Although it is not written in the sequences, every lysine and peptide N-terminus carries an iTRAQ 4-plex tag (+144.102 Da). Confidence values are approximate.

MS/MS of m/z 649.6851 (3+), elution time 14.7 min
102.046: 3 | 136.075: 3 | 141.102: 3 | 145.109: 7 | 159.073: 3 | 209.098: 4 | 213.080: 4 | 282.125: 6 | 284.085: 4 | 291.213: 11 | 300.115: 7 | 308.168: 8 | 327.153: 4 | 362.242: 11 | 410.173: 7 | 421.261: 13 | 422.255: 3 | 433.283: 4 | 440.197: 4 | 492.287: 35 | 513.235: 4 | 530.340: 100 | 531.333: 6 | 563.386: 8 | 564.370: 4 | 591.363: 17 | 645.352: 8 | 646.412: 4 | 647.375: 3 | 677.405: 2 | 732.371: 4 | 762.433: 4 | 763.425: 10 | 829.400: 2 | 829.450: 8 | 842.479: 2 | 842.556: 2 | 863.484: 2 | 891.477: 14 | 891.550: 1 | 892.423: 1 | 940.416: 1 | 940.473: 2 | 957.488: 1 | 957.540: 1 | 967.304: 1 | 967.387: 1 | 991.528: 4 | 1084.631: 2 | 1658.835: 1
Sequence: YIAVGNEVQPSDPAAK (very high)
Elemental formula: C81[13C]6H139N21[15N]2O27
Explained intensity: 70%
Bond coverage: 14 of 15
Taxon: Corchorus olitorius
Interpreted peaks:
136.075 Y immonium
145.109 whole tag
291.213 y1
300.115 internal PSD
308.168 b1
362.242 y2
421.261 b2
433.283 y3
492.287 b3
530.340 y4
591.363 b4
645.352 y5
732.371 y6
762.433 b6
829.450 y7
891.477 b7
940.473 y8-NH3
957.488 y8

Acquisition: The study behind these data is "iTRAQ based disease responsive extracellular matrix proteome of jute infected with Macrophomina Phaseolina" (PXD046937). Derived from Corchorus olitorius. The study asks how the extracellular matrix (cell wall) proteome of jute seedlings changes over time after infection with the stem rot fungus Macrophomina phaseolina. An uninfected control and samples taken at 24, 48 and 96 hours post infection were labelled with iTRAQ 4-plex, pooled, split by SCX into eight fractions and analysed by LC-MS/MS, with four biological replicates described. ECM proteins extracted with CaCl2 buffer from seedlings, acetone washed, trypsin digested, iTRAQ 4-plex labelled, pooled, SCX fractionated into 8 fractions, nanoLC-MS/MS on TripleTOF 6600 in IDA mode. Sample details: run type: fraction series; material: seedling extracellular matrix; extract: CaCl2-extracted cell wall proteins; itraq mix: uninfected control (114), Macrophomina phaseolina infected 24 h (115), 48 h (116), 96 h (117); fraction: SCX fraction 7. enzyme=trypsin. Instrument used: TripleTOF 6600.